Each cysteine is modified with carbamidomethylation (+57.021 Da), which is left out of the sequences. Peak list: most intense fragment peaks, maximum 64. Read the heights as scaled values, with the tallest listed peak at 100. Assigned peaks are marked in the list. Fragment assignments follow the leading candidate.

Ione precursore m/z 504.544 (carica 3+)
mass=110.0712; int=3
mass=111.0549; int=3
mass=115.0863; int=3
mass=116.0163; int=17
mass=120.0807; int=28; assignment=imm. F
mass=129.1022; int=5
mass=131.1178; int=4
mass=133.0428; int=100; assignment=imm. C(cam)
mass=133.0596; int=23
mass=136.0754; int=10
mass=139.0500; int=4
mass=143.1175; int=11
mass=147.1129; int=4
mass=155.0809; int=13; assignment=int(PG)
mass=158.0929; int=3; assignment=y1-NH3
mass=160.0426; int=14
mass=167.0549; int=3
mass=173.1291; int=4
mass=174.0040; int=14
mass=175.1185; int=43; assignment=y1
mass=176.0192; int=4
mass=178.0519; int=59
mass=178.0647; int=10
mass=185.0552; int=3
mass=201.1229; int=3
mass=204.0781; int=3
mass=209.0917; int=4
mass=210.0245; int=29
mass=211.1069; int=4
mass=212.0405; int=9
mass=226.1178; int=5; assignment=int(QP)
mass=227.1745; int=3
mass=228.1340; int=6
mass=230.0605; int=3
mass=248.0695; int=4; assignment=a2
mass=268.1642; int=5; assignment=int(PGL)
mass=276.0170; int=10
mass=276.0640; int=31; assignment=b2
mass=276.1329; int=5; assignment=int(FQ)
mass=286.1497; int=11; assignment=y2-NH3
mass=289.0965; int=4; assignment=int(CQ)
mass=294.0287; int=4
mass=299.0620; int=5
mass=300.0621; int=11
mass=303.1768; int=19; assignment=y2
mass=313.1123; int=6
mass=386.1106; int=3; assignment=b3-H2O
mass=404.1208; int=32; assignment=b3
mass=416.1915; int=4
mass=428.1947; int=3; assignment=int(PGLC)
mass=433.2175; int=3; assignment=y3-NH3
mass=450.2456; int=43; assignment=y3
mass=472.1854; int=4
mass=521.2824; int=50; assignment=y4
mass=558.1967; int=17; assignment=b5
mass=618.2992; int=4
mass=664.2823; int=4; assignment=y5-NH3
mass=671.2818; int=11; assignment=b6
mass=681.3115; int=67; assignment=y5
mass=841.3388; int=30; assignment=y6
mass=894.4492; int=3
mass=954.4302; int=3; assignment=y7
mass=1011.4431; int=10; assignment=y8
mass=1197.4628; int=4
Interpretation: DCQPGLCCAFQR 0.99
Formula: C60H94N20O20S3
Explained intensity: 63%
Cleavages seen: 10 of 11
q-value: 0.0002
Species: Homo sapiens
Precursor neutral mass: 1510.610 Da
Stretches of unproven order: D1-C2

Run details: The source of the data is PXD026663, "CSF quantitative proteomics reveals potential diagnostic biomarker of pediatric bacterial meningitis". The sample is from Homo sapiens. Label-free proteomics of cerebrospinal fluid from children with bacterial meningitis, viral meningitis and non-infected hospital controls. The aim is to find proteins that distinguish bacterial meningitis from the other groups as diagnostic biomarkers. Protease: trypsin. Source instrument: Q Exactive. These are deconvoluted peaks, so an ion of higher charge, the precursor included, can appear at its 1+ m/z.